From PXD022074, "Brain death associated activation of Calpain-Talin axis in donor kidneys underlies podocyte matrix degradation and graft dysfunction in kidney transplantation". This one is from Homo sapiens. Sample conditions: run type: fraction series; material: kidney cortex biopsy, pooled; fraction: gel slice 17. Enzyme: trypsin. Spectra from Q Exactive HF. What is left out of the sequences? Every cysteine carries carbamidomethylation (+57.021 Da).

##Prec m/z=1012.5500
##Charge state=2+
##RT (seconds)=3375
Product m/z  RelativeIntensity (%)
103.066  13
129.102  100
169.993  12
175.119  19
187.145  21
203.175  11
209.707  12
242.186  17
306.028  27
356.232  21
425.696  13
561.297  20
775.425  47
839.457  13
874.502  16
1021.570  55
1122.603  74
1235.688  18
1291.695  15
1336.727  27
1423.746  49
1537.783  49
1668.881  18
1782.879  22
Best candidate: IKNMNSTLTFVTLSGELR [confident]
Molecular formula: C88H150N24O28S | Monoisotopic mass: 2023.0772 Da | Share of listed intensity explained: 51% | Cleavages seen: 10 of 17 | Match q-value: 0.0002 | Protein match: Phenazine biosynthesis-like domain-containing protein (PBLD, P30039) | Protein's organism: Homo sapiens | Neutral mass: 2023.085 Da
Marked peaks:
175.119	y1+
242.186	b2+
356.232	b3+
561.297	y5+
775.425	y7+
874.502	y8+
1021.570	y9+
1122.603	y10+
1235.688	y11+
1336.727	y12+
1668.881	y15+
1782.879	y16+